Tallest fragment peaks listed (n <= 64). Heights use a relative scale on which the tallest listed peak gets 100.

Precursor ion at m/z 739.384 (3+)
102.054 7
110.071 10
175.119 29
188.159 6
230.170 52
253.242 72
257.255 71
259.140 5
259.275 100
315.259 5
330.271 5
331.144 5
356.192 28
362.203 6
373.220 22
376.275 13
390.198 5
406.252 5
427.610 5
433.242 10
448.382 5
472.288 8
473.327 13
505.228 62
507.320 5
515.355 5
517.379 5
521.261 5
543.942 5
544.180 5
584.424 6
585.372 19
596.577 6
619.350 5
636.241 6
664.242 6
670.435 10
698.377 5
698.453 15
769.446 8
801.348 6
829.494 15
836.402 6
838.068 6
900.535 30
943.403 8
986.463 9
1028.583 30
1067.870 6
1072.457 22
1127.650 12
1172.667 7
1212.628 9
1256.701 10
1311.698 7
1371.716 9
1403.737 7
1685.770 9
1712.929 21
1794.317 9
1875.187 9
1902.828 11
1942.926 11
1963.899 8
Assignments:
y1 +R 175.119
y3 +PT 373.220
y4 +V 472.288
y5 +I 585.372
y6 +I 698.453
y7 +M 829.494
y8 +A 900.535
y9 +Q 1028.583
y10 +V 1127.650
y11 +E 1256.701
y12 +D 1371.716
b1 +[TMT6plex]-C[Carbamidomethyl] 390.198
b2 +D 505.228
y2-NH3 259.140
y3-NH3 356.192
y7-H2O^2+ 406.252
b6-NH3 943.403
b7-NH3 1072.457
a1 362.203
int. QAM 331.144
imm. E 102.054
intact tag 230.170
Ranking: {"[TMT6plex]-C[Carbamidomethyl]DPSRDEVQAMIIVPTR": "near certain, 99%"}
Mods: a TMT 6/10/11-plex tag on the N-terminus and carbamidomethylation on C1 | Molecular formula: C90[13C]4H159N26[15N]O30S2 | Calculated mass: 2215.1292 Da | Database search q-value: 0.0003 | Protein: RNA helicase (MGAL_10B063379, A0A126Q9D7) | Measured neutral mass: 2215.130 Da | Order taken from the database: P3-R5, P15-T16

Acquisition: Origin (species): Mytilus galloprovincialis. Sample conditions: run type: fraction series; material: gills; mixed conditions: control, solvent control (acetone) and TDCPP 10 µg/L at 7 and 28 days; extract: high pH reversed-phase peptide fraction; fraction: fraction 4. For digestion, trypsin was used. Source instrument: LTQ Orbitrap Elite.